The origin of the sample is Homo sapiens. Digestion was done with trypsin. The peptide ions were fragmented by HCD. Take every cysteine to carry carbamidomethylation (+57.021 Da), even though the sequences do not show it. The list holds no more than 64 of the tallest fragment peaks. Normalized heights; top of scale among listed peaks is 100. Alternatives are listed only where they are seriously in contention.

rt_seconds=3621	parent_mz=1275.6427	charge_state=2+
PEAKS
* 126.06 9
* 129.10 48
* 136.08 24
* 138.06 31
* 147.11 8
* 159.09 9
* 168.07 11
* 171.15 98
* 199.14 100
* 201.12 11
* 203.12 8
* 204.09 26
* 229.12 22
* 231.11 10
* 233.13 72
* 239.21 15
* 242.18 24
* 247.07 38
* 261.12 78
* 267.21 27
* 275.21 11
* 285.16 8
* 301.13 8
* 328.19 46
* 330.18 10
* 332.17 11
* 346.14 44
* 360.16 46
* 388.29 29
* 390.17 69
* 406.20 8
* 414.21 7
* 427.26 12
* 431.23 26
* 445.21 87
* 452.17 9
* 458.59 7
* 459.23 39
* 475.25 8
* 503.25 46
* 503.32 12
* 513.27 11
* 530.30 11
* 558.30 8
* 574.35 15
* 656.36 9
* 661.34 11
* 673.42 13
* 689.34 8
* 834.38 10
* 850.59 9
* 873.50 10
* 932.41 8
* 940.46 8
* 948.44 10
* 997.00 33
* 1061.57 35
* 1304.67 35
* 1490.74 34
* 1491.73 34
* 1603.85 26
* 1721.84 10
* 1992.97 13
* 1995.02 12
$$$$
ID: VVMDIPYELWNETSAEVADLKK
Posterior probability: 99%
Modified residues: none
Calculated mass: 2549.2723 Da
From protein: Protein canopy homolog 3 (CNPY3, Q9BT09)
Position in protein: 143-164
Protein's organism: Homo sapiens
Order not fixed by the main ion series: P6-E8, N11-E12, T13-S14, A15-E16
Peak identities: 147.11 [y1] | 275.21 [y2] | 388.29 [y3] | 503.32 [y4] | 574.35 [y5] | 673.42 [y6] | 873.50 [y8] | 1061.57 [y10] | 1304.67 [y12] | 1490.74 [y13] | 1603.85 [y14] | 1992.97 [y17] | 997.00 [y17++] | 199.14 [b2] | 330.18 [b3] | 445.21 [b4] | 558.30 [b5] | 129.10 [y1-H2O] | 171.15 [a2] | 530.30 [a5] | 346.14 [internal VMD] | 360.16 [internal MDI] | 390.17 [internal PYE] | 406.20 [internal YEL] | 459.23 [internal VMDI] | 503.25 [internal IPYE] | 136.08 [imm Y] | 159.09 [imm W]